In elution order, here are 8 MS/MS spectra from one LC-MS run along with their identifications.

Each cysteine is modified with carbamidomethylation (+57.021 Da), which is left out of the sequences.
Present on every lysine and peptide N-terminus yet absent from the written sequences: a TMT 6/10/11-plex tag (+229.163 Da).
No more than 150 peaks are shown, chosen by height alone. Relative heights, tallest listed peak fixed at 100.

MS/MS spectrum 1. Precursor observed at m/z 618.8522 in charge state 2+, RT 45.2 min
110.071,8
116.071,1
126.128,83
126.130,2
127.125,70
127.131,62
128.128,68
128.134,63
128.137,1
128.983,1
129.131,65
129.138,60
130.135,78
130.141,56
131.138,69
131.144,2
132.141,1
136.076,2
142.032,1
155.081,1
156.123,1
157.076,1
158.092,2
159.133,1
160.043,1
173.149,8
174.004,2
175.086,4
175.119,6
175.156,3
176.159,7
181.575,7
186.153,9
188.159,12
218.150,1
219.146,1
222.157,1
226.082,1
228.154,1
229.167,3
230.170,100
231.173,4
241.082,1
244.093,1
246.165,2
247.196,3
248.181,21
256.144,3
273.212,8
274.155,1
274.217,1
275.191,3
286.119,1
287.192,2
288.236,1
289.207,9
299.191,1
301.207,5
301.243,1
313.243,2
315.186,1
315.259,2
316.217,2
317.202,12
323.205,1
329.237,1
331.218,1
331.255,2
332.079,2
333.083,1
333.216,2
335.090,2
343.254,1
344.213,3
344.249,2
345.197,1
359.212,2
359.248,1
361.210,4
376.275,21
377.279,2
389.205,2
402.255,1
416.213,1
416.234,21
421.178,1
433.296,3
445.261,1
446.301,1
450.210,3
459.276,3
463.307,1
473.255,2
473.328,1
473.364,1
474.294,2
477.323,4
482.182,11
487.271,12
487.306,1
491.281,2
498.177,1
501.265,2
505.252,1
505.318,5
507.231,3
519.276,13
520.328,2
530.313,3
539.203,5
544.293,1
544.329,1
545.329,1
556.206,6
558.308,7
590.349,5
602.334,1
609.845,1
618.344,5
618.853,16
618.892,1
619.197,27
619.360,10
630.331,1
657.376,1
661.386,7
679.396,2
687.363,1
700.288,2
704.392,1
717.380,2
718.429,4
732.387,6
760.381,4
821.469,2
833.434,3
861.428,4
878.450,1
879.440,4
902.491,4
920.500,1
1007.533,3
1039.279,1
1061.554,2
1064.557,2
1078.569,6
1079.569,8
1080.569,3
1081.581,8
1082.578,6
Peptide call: ADAAW[+15.9949]TK
Conf.: high, 90%
PTMs: oxidation on W5 | Molecular formula: C50[13C]8H91N11[15N]2O16 | Stretches of unproven order: none
Assigned peaks:
mz,ion
376.275,y1 +K
477.323,y2 +T
679.396,y3 +W[+15.9949]
821.469,y5 +AA
301.207,b1 +A
416.234,b2 +D
487.271,b3 +A
558.308,b4 +A
760.381,b5 +W[+15.9949]
861.428,b6 +T
359.248,y1-17
661.386,y3-18
273.212,a1
459.276,a3
530.313,a4
732.387,a5
833.434,a6
609.845,p-18^2
618.853,p^2
230.170,tag ion
126.128,reporter ion
126.130,reporter ion
127.125,reporter ion
127.131,reporter ion
128.128,reporter ion
128.134,reporter ion
128.137,reporter ion
129.131,reporter ion
129.138,reporter ion
130.135,reporter ion
130.141,reporter ion
131.138,reporter ion
131.144,reporter ion
132.141,reporter ion iso1
231.173,tag ion iso1
274.217,a1 iso1
377.279,y1 iso1
619.360,p^2 iso1

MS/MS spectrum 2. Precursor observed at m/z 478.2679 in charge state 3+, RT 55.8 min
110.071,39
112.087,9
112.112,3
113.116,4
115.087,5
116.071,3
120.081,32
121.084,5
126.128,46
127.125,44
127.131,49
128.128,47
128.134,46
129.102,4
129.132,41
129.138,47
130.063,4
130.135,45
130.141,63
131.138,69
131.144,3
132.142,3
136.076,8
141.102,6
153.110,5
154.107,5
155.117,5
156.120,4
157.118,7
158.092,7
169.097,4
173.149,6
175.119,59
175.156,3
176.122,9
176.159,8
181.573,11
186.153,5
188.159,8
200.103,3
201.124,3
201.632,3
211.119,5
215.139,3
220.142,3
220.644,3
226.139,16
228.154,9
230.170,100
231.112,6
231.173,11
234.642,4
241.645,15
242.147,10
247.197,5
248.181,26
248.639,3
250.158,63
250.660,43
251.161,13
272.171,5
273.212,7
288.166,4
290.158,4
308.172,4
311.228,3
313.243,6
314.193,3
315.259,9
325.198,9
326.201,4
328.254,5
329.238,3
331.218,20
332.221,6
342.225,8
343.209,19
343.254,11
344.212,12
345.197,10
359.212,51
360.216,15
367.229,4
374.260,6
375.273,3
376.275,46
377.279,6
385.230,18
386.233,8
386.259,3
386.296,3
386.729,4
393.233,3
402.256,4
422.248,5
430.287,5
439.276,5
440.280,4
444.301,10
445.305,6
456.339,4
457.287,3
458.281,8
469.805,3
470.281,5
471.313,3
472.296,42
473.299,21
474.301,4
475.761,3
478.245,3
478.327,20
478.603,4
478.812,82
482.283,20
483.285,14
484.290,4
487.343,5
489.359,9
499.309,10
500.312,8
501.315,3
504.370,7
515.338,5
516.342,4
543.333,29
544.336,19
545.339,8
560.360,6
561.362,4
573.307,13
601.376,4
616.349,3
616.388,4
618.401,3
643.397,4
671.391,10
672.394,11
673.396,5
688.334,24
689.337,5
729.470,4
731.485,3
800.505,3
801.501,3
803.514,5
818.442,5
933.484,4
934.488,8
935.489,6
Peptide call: ELAQFDPARR as its M+1 isotope
Conf.: very high, 99%
PTMs: only the fixed ones | Molecular formula: C60[13C]4H103N18[15N]O18 | Stretches of unproven order: F5-D6
Assigned peaks:
mz,ion
175.119,y1 +R
331.218,y2 +R
402.256,y3 +A
201.632,y3^2
499.309,y4 +P
250.158,y4^2
359.212,b1 +E
472.296,b2 +L
543.333,b3 +A
671.391,b4 +Q
933.484,b6 +FD
158.092,y1-17
314.193,y2-17
385.230,y3-17
482.283,y4-17
241.645,y4-17^2
444.301,a2
515.338,a3
643.397,a4
325.198,int. PAR
112.087,imm. R-17
120.081,imm. F
230.170,tag ion
126.128,reporter ion
127.125,reporter ion
127.131,reporter ion
128.128,reporter ion
128.134,reporter ion
129.132,reporter ion
129.138,reporter ion
130.135,reporter ion
130.141,reporter ion
131.138,reporter ion
131.144,reporter ion
121.084,imm. F iso1
132.142,reporter ion iso1
176.122,y1 iso1
231.173,tag ion iso1
250.660,y4^2 iso1
251.161,y4^2 iso2
326.201,int. PAR iso1
332.221,y2 iso1
360.216,b1 iso1
386.233,y3-17 iso1
445.305,a2 iso1
473.299,b2 iso1
474.301,b2 iso2
483.285,y4-17 iso1
484.290,y4-17 iso2
500.312,y4 iso1
501.315,y4 iso2
516.342,a3 iso1
544.336,b3 iso1
545.339,b3 iso2
672.394,b4 iso1
673.396,b4 iso2
934.488,b6 iso1
935.489,b6 iso2

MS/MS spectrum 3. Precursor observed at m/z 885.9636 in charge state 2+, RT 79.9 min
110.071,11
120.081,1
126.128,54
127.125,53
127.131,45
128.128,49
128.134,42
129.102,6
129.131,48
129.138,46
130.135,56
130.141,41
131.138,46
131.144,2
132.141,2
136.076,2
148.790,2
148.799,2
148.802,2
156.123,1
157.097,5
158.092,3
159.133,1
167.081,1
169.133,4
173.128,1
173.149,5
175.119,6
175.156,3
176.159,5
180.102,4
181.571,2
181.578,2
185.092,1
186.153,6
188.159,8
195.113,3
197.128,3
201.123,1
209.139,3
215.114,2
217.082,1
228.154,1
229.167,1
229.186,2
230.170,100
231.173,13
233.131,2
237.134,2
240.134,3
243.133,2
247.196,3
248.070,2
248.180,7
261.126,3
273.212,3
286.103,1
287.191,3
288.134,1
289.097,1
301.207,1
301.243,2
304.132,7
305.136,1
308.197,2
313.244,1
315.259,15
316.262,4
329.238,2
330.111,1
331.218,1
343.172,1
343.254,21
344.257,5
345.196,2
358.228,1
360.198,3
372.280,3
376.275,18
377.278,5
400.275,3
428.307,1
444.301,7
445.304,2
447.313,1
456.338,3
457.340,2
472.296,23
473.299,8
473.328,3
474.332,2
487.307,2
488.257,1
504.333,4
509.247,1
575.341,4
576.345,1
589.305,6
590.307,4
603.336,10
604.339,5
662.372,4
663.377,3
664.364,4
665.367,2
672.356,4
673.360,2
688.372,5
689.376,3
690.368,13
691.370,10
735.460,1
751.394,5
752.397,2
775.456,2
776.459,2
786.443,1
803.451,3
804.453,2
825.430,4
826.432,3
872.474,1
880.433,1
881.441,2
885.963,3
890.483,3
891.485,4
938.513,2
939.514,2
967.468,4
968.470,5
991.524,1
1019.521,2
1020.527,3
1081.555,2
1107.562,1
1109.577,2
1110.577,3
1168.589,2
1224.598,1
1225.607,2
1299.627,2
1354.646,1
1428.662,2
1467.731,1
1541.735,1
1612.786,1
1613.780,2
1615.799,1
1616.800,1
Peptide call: LEMSISESCQK as its M+1 isotope
Conf.: very high, 99%
PTMs: only the fixed ones | Molecular formula: C68[13C]8H130N16[15N]2O25S2 | Stretches of unproven order: none
Assigned peaks:
mz,ion
376.275,y1 +K
504.333,y2 +Q
664.364,y3 +C
751.394,y4 +S
880.433,y5 +E
967.468,y6 +S
343.254,b1 +L
472.296,b2 +E
603.336,b3 +M
690.368,b4 +S
803.451,b5 +I
890.483,b6 +S
1019.521,b7 +E
487.307,y2-17
672.356,b4-18
872.474,b6-18
315.259,a1
444.301,a2
575.341,a3
662.372,a4
775.456,a5
991.524,a7
230.170,tag ion
126.128,reporter ion
127.125,reporter ion
127.131,reporter ion
128.128,reporter ion
128.134,reporter ion
129.131,reporter ion
129.138,reporter ion
130.135,reporter ion
130.141,reporter ion
131.138,reporter ion
131.144,reporter ion
132.141,reporter ion iso1
231.173,tag ion iso1
316.262,a1 iso1
344.257,b1 iso1
377.278,y1 iso1
445.304,a2 iso1
473.299,b2 iso1
576.345,a3 iso1
604.339,b3 iso1
663.377,a4 iso1
665.367,y3 iso1
673.360,b4-18 iso1
691.370,b4 iso1
752.397,y4 iso1
776.459,a5 iso1
804.453,b5 iso1
881.441,y5 iso1
891.485,b6 iso1
968.470,y6 iso1
1020.527,b7 iso1

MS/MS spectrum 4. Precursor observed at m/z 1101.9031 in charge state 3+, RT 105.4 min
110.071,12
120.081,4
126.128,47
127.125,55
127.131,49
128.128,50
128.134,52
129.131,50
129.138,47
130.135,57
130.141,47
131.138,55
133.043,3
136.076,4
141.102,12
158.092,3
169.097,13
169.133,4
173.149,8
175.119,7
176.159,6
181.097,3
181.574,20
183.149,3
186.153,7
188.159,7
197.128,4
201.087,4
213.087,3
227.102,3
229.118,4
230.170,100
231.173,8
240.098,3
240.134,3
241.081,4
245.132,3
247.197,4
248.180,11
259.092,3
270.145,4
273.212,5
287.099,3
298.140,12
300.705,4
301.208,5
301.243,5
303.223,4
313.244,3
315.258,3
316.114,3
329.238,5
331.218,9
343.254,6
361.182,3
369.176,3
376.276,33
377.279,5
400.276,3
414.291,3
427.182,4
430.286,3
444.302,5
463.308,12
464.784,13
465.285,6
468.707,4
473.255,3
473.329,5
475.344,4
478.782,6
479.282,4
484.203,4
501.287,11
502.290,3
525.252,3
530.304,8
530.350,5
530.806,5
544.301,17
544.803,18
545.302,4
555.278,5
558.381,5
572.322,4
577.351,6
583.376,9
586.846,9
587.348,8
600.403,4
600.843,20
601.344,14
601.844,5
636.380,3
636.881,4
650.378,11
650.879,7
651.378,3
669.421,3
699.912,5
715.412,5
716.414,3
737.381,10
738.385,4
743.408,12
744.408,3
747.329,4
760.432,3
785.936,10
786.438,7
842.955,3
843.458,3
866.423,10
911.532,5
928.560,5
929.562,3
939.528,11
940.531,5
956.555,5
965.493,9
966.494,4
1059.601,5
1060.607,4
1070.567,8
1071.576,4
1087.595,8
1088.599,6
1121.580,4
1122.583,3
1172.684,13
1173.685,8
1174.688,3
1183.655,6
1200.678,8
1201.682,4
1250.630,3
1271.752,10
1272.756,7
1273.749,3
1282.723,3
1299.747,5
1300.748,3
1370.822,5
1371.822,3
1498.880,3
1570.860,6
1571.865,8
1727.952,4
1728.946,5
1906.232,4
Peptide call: TLRCPVMLVVGDNAPAEEGVVECNSK as its M+1 isotope
Conf.: very high, 98%
PTMs: only the fixed ones | Molecular formula: C134[13C]8H238N36[15N]2O45S3 | Stretches of unproven order: P5-V6, G11-D12, A14-E17, G19-V20
Assigned peaks:
mz,ion
376.276,y1 +K
463.308,y2 +S
577.351,y3 +N
737.381,y4 +C
866.423,y5 +E
965.493,y6 +V
1121.580,y8 +GV
1250.630,y9 +E
331.218,b1 +T
444.302,b2 +L
600.403,b3 +R
300.705,b3^2
760.432,b4 +C
956.555,b6 +PV
478.782,b6^2
1087.595,b7 +M
544.301,b7^2
1200.678,b8 +L
600.843,b8^2
1299.747,b9 +V
650.378,b9^2
699.912,b10^2 +V
1570.860,b12 +GD
785.936,b12^2
842.955,b13^2 +N
583.376,b3-17
743.408,b4-17
939.528,b6-17
1070.567,b7-17
1183.655,b8-17
1282.723,b9-17
303.223,a1
928.560,a6
1059.601,a7
1172.684,a8
1271.752,a9
240.134,int. APA
287.099,int. GDN
298.140,int. PAE
316.114,int. EEG
369.176,int. APAE
427.182,int. PAEE
484.203,int. PAEEG
133.043,imm. C(cam)
230.170,tag ion
126.128,reporter ion
127.125,reporter ion
127.131,reporter ion
128.128,reporter ion
128.134,reporter ion
129.131,reporter ion
129.138,reporter ion
130.135,reporter ion
130.141,reporter ion
131.138,reporter ion
231.173,tag ion iso1
301.208,b3^2 iso1
377.279,y1 iso1
479.282,b6^2 iso1
544.803,b7^2 iso1
545.302,b7^2 iso2
601.344,b8^2 iso1
601.844,b8^2 iso2
650.879,b9^2 iso1
651.378,b9^2 iso2
738.385,y4 iso1
744.408,b4-17 iso1
786.438,b12^2 iso1
843.458,b13^2 iso1
929.562,a6 iso1
940.531,b6-17 iso1
966.494,y6 iso1
1060.607,a7 iso1
1071.576,b7-17 iso1
1088.599,b7 iso1
1122.583,y8 iso1
1173.685,a8 iso1
1174.688,a8 iso2
1201.682,b8 iso1
1272.756,a9 iso1
1273.749,a9 iso2
1300.748,b9 iso1
1571.865,b12 iso1

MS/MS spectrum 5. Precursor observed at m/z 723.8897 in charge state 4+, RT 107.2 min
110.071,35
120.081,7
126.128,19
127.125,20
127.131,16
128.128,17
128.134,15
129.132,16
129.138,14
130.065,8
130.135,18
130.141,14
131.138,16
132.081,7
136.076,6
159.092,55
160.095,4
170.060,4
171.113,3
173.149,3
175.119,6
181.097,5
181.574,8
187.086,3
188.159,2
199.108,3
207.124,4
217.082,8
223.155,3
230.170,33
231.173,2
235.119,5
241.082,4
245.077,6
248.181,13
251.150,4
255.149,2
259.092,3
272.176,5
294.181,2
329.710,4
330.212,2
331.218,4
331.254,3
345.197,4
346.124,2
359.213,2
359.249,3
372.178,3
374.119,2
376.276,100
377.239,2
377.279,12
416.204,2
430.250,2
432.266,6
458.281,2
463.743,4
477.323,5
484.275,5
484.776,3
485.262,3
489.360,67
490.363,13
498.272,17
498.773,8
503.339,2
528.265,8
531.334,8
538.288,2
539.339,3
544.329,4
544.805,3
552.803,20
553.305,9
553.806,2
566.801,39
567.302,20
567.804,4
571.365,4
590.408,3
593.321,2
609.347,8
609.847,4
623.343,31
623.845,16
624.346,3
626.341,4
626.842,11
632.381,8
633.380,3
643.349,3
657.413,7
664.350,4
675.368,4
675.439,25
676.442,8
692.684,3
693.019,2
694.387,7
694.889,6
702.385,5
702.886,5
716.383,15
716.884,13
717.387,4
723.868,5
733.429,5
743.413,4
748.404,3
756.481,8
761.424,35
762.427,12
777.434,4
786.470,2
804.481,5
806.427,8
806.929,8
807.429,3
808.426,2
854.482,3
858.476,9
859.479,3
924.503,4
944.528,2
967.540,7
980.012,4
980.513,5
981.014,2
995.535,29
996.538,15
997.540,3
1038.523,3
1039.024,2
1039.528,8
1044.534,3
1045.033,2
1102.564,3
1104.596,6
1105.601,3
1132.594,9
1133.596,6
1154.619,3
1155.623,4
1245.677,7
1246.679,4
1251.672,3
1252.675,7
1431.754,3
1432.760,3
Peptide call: TTVTEPHHIWPTLTDEEWIK as its M+1 isotope
Conf.: very high, 99%
PTMs: only the fixed ones | Molecular formula: C128[13C]8H205N29[15N]2O38 | Stretches of unproven order: P11-D15
Assigned peaks:
mz,ion
376.276,y1 +K
489.360,y2 +I
675.439,y3 +W
804.481,y4 +E
331.218,b1 +T
432.266,b2 +T
531.334,b3 +V
632.381,b4 +T
761.424,b5 +E
858.476,b6 +P
995.535,b7 +H
498.272,b7^2
1132.594,b8 +H
566.801,b8^2
1245.677,b9 +I
623.343,b9^2
1431.754,b10 +W
716.383,b10^2
980.012,b15^2
1044.534,b16^2 +E
359.249,y1-17
329.710,y3-17^2
786.470,y4-18
743.413,b5-18
806.427,b12-18^2
503.339,a3
733.429,a5
967.540,a7
1104.596,a8
171.113,int. PT-28
181.097,int. PT-18
199.108,int. PT
207.124,int. PH-28
217.082,int. TD
223.155,int. HI-28
235.119,int. PH
241.082,int. EE-18
245.077,int. DE
251.150,int. HI
259.092,int. EE
346.124,int. TDE
372.178,int. PHH
374.119,int. DEE
485.262,int. PHHI
528.265,int. PTLTD
110.071,imm. H
159.092,imm. W
230.170,tag ion
126.128,reporter ion
127.125,reporter ion
127.131,reporter ion
128.128,reporter ion
128.134,reporter ion
129.132,reporter ion
129.138,reporter ion
130.135,reporter ion
130.141,reporter ion
131.138,reporter ion
160.095,imm. W iso1
231.173,tag ion iso1
330.212,y3-17^2 iso1
377.279,y1 iso1
490.363,y2 iso1
498.773,b7^2 iso1
567.302,b8^2 iso1
567.804,b8^2 iso2
623.845,b9^2 iso1
624.346,b9^2 iso2
633.380,b4 iso1
676.442,y3 iso1
716.884,b10^2 iso1
717.387,b10^2 iso2
762.427,b5 iso1
806.929,b12-18^2 iso1
807.429,b12-18^2 iso2
859.479,b6 iso1
980.513,b15^2 iso1
981.014,b15^2 iso2
996.538,b7 iso1
997.540,b7 iso2
1045.033,b16^2 iso1
1105.601,a8 iso1
1133.596,b8 iso1
1246.679,b9 iso1
1432.760,b10 iso1

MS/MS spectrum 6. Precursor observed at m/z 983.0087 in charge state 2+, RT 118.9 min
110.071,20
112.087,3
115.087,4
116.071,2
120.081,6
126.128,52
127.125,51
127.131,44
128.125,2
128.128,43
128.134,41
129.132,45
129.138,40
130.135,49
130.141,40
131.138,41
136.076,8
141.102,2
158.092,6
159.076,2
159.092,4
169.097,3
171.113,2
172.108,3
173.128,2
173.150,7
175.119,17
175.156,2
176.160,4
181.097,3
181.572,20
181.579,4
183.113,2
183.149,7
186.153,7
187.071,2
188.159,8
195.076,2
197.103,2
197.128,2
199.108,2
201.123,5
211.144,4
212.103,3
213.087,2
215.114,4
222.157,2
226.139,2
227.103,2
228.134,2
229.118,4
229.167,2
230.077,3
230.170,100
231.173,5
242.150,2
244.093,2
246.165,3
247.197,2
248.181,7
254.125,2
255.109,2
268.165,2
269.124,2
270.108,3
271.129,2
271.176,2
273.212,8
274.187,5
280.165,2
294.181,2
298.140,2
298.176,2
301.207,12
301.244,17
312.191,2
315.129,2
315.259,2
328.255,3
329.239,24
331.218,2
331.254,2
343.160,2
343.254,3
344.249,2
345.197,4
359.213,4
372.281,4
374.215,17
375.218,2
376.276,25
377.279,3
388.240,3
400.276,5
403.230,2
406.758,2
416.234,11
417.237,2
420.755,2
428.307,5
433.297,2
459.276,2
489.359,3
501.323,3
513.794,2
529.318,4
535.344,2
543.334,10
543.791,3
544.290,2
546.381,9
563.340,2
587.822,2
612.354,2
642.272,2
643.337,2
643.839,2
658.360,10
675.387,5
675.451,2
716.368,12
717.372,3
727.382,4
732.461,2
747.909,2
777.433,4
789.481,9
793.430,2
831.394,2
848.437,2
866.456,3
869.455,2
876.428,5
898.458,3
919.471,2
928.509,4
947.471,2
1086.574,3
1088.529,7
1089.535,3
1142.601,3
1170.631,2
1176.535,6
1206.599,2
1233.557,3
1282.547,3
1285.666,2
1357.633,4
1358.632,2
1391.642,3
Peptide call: VVDDW[+31.9898]ANDGWGLK
Conf.: high, 90%
PTMs: dioxidation on W5 | Molecular formula: C83[13C]8H135N19[15N]2O27 | Stretches of unproven order: N7-D8
Assigned peaks:
mz,ion
376.276,y1 +K
489.359,y2 +L
546.381,y3 +G
732.461,y4 +W
789.481,y5 +G
329.239,b1 +V
428.307,b2 +V
543.334,b3 +D
658.360,b4 +D
876.428,b5 +W[+31.9898]
947.471,b6 +A
1176.535,b8 +ND
1233.557,b9 +G
301.244,a1
848.437,a5
919.471,a6
159.092,imm. W
230.170,tag ion
126.128,reporter ion
127.125,reporter ion
127.131,reporter ion
128.125,reporter ion
128.128,reporter ion
128.134,reporter ion
129.132,reporter ion
129.138,reporter ion
130.135,reporter ion
130.141,reporter ion
131.138,reporter ion
231.173,tag ion iso1
377.279,y1 iso1

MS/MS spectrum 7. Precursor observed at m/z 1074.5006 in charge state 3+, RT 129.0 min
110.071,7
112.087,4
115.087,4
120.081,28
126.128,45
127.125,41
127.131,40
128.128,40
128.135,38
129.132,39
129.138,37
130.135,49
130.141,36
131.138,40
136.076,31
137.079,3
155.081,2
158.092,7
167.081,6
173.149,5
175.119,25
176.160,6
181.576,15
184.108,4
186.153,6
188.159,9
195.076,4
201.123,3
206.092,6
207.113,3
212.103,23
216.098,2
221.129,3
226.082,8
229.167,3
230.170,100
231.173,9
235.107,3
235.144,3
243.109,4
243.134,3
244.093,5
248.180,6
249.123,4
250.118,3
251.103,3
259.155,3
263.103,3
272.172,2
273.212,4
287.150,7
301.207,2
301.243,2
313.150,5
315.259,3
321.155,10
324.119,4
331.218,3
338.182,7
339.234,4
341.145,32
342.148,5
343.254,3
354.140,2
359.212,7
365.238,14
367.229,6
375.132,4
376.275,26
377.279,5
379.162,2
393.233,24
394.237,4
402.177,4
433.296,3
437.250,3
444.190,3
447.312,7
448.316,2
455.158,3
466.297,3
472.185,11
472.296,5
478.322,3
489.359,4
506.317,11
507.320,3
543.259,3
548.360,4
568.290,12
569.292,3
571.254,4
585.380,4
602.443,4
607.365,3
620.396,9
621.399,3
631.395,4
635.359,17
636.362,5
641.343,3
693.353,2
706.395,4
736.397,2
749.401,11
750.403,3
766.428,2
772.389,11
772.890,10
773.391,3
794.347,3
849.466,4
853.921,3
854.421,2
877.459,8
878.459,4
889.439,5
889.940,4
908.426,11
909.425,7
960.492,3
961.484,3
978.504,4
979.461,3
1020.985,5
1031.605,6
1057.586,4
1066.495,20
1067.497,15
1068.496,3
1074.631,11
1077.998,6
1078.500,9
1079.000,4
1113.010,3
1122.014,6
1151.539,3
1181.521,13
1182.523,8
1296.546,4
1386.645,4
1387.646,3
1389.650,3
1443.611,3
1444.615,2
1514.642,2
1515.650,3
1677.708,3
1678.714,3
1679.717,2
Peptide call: YLENQTFRFDYAFDDSAPNEMVYR as its M+1 isotope
Conf.: very high, 99%
PTMs: only the fixed ones | Molecular formula: C143[13C]4H207N34[15N]O45S | Stretches of unproven order: F7-R8, F9-D10, P18-E20
Assigned peaks:
mz,ion
175.119,y1 +R
338.182,y2 +Y
437.250,y3 +V
568.290,y4 +M
908.426,y7 +PNE
979.461,y8 +A
1066.495,y9 +S
1181.521,y10 +D
1296.546,y11 +D
1443.611,y12 +F
1514.642,y13 +A
1677.708,y14 +Y
393.233,b1 +Y
506.317,b2 +L
635.359,b3 +E
749.401,b4 +N
877.459,b5 +Q
978.504,b6 +T
641.343,b8^2 +FR
772.389,b10^2 +FD
853.921,b11^2 +Y
889.439,b12^2 +A
1077.998,b15^2 +FDD
158.092,y1-17
321.155,y2-17
794.347,y6-17
960.492,b6-18
961.484,b6-17
1113.010,b16-17^2
365.238,a1
478.322,a2
607.365,a3
849.466,a5
184.108,int. PN-28
207.113,int. YA-28
212.103,int. PN
216.098,int. EN-28
221.129,int. TF-28
226.082,int. EN-18
235.107,int. YA
243.109,int. NQ
243.134,int. LE
244.093,int. EN
249.123,int. TF
263.103,int. FD
341.145,int. PNE
375.132,int. NEM
472.185,int. PNEM
571.254,int. PNEMV
112.087,imm. R-17
120.081,imm. F
136.076,imm. Y
230.170,tag ion
126.128,reporter ion
127.125,reporter ion
127.131,reporter ion
128.128,reporter ion
128.135,reporter ion
129.132,reporter ion
129.138,reporter ion
130.135,reporter ion
130.141,reporter ion
131.138,reporter ion
137.079,imm. Y iso1
231.173,tag ion iso1
342.148,int. PNE iso1
394.237,b1 iso1
507.320,b2 iso1
569.292,y4 iso1
636.362,b3 iso1
750.403,b4 iso1
772.890,b10^2 iso1
773.391,b10^2 iso2
854.421,b11^2 iso1
878.459,b5 iso1
889.940,b12^2 iso1
909.425,y7 iso1
1067.497,y9 iso1
1068.496,y9 iso2
1078.500,b15^2 iso1
1079.000,b15^2 iso2
1182.523,y10 iso1
1444.615,y12 iso1
1515.650,y13 iso1
1678.714,y14 iso1
1679.717,y14 iso2

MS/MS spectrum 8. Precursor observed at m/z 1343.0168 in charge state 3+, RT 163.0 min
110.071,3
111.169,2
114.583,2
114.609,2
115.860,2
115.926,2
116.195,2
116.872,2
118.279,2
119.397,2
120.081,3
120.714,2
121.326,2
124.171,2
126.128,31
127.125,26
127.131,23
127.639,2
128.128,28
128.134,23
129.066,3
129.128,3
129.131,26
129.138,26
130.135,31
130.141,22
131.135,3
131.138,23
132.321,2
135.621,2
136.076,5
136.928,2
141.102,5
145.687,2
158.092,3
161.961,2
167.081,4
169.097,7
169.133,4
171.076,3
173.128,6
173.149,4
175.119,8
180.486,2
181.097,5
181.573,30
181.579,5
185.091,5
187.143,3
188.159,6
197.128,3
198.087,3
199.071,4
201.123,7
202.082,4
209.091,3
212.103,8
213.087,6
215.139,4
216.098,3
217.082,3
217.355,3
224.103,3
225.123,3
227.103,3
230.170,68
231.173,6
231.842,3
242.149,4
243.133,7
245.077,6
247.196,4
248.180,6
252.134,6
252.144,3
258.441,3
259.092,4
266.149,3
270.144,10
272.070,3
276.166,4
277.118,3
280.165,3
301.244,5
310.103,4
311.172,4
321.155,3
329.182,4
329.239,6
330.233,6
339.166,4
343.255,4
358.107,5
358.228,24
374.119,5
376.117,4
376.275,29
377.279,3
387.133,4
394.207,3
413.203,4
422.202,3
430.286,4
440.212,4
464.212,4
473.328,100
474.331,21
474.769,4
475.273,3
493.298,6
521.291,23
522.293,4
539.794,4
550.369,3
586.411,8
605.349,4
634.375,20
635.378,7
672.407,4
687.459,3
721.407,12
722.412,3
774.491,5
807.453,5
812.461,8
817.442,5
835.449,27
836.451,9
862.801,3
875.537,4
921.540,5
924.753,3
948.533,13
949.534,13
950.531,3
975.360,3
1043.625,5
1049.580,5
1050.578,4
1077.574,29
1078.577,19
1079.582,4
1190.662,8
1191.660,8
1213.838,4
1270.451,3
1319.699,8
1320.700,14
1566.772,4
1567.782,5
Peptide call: QYLSNLELEMDEESLQTLSLQCEPATSTLPK as its M+1 isotope
Conf.: very high, 98%
PTMs: only the fixed ones | Molecular formula: C168[13C]8H287N39[15N]2O61S2 | Stretches of unproven order: M10-E23, P24-A25
Assigned peaks:
mz,ion
376.275,y1 +K
473.328,y2 +P
586.411,y3 +L
687.459,y4 +T
774.491,y5 +S
875.537,y6 +T
1043.625,y8 +PA
358.228,b1 +Q
521.291,b2 +Y
634.375,b3 +L
721.407,b4 +S
835.449,b5 +N
948.533,b6 +L
1077.574,b7 +E
1190.662,b8 +L
1319.699,b9 +E
1049.580,y17-18^2
817.442,b5-18
330.233,a1
493.298,a2
807.453,a5
141.102,int. PA-28
169.097,int. PA
173.128,int. LS-28
187.143,int. TL-28
197.128,int. TL-18
199.071,int. ES-18
201.123,int. LS
202.082,int. SN
209.091,int. EP-18
215.139,int. TL
217.082,int. ES
225.123,int. LE-18
227.103,int. EP
242.149,int. LQ
243.133,int. LE
245.077,int. DE
252.134,int. PAT-18
259.092,int. EE
270.144,int. PAT
311.172,int. SLQ-18
329.182,int. SLQ
358.107,int. EMD-18
374.119,int. DEE
376.117,int. EMD
387.133,int. CEP
136.076,imm. Y
230.170,tag ion
126.128,reporter ion
127.125,reporter ion
127.131,reporter ion
128.128,reporter ion
128.134,reporter ion
129.128,reporter ion
129.131,reporter ion
129.138,reporter ion
130.135,reporter ion
130.141,reporter ion
131.135,reporter ion
131.138,reporter ion
231.173,tag ion iso1
377.279,y1 iso1
474.331,y2 iso1
522.293,b2 iso1
635.378,b3 iso1
722.412,b4 iso1
836.451,b5 iso1
949.534,b6 iso1
950.531,b6 iso2
1078.577,b7 iso1
1079.582,b7 iso2
1191.660,b8 iso1
1320.700,b9 iso1

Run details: Source species: Mus musculus. Recorded for this sample: strain: C57BL/6J background; material: hippocampus; time: postnatal day 20; extract: total proteome (phospho-enrichment flow-through), high-pH reversed-phase fraction; tmt mix: 5 control and 5 Ndr1/2 double knockout hippocampi; fraction: high-pH fraction 4. The proteins underwent trypsin digestion. The instrument was Orbitrap Eclipse, and the fragmentation method was HCD.